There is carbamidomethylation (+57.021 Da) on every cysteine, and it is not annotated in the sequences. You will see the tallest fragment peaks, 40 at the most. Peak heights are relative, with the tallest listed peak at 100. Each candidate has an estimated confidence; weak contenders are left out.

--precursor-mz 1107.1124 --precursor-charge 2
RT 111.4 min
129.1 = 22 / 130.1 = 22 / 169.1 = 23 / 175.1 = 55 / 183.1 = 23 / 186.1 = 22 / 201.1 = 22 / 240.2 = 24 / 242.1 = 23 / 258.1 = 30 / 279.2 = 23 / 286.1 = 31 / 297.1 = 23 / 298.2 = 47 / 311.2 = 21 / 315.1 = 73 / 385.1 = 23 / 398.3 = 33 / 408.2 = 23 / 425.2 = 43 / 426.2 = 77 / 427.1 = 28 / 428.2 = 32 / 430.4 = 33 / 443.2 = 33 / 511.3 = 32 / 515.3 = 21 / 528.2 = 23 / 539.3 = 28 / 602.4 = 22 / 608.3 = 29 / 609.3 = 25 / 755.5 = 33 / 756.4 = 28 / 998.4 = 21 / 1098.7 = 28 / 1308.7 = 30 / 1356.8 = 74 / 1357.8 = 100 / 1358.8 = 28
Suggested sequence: QGEQISLTPLEFDLLVALAR - 90%
Modifications: none
Theoretical neutral mass: 2212.2103 Da
Mass error: -0.0 ppm
Backbone bonds with an ion: 8 of 19
Protein match: DNA-binding response regulator MtrA (mtrA, A0QTK2)
Residues: 148-167
Neutral mass: 2212.210 Da
Order not shown by the fragments: Q1-G2, I5-L7, P9-D13, L14-V16, A17-A19
Fragment assignments:
b2-NH3+: 169.1
y1+: 175.1
b2+: 186.1
b3-H2O+: 297.1
b3+: 315.1
b4-H2O+: 425.2
b4-NH3+: 426.2
b4-NH3+ iso1: 427.1
y4+: 430.4
b4+: 443.2
y5-H2O+: 511.3
a5+: 528.2
b5-NH3+: 539.3
y7+: 755.5
b7+: 756.4
y12+: 1356.8

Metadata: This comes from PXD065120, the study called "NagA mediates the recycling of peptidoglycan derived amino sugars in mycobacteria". Source organism: Mycolicibacterium smegmatis. The sample: material: whole cells; medium: Middlebrook 7H9; time: mid-exponential phase (OD600 0.8); genotype: wild type. Proteins were subjected to digestion with trypsin. The mass spectrometer was Orbitrap Fusion. Fragments were measured at unit resolution, so match them within 0.5 m/z.